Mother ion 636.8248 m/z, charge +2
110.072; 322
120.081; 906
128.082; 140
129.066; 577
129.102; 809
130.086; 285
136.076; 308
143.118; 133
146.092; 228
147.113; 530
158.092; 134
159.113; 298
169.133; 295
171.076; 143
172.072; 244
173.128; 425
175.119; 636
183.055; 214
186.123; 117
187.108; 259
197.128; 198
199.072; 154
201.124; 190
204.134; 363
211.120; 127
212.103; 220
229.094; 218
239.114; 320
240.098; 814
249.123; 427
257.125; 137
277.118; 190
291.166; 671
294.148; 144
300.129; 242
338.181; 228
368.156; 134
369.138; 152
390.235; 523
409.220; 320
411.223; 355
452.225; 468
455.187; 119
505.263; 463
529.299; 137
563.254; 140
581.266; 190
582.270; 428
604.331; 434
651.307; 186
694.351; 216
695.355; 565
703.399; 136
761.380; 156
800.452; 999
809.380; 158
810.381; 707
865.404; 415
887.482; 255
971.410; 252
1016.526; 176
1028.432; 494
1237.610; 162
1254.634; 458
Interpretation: QQESPVVDVSGK
Reliability: high
Mods: none; Mass error: -0.5 ppm; Explained intensity: 42%; Cleavages seen: 10 of 11; Order taken from the database: none
Interpreted peaks:
110.072; 322 = unknown
120.081; 906 = unknown
128.082; 140 = unknown
129.066; 577 = unknown
129.102; 809 = y1-H2O
130.086; 285 = y1-NH3
136.076; 308 = unknown
143.118; 133 = unknown
146.092; 228 = unknown
147.113; 530 = y1
158.092; 134 = unknown
159.113; 298 = unknown
169.133; 295 = unknown
171.076; 143 = unknown
172.072; 244 = unknown
173.128; 425 = unknown
175.119; 636 = unknown
183.055; 214 = unknown
186.123; 117 = y2-H2O
187.108; 259 = y2-NH3
197.128; 198 = unknown
199.072; 154 = unknown
201.124; 190 = unknown
204.134; 363 = y2
211.120; 127 = unknown
212.103; 220 = unknown
229.094; 218 = unknown
239.114; 320 = b2-H2O
240.098; 814 = b2-NH3
249.123; 427 = unknown
257.125; 137 = b2
277.118; 190 = unknown
291.166; 671 = y3
294.148; 144 = unknown
300.129; 242 = unknown
338.181; 228 = unknown
368.156; 134 = b3-H2O
369.138; 152 = b3-NH3
390.235; 523 = y4
409.220; 320 = unknown
411.223; 355 = int(PVVD)
452.225; 468 = unknown
455.187; 119 = b4-H2O
505.263; 463 = y5
529.299; 137 = unknown
563.254; 140 = unknown
581.266; 190 = unknown
582.270; 428 = unknown
604.331; 434 = y6
651.307; 186 = b6-H2O
694.351; 216 = unknown
695.355; 565 = unknown
703.399; 136 = y7
761.380; 156 = unknown
800.452; 999 = y8
809.380; 158 = unknown
810.381; 707 = unknown
865.404; 415 = b8-H2O
887.482; 255 = y9
971.410; 252 = unknown
1016.526; 176 = y10
1028.432; 494 = unknown
1237.610; 162 = unknown
1254.634; 458 = unknown

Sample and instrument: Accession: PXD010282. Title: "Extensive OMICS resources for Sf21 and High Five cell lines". Organisms in this study: Spodoptera frugiperda and Trichoplusia ni. The sample: strain: Sf21; material: cells; extract: tryptic peptides, high pH reversed-phase prefractionated; method: MaxQuant Andromeda peak list, HCD FTMS. Proteolysis was carried out with trypsin. Note that fragments of known charge are reported as if singly charged.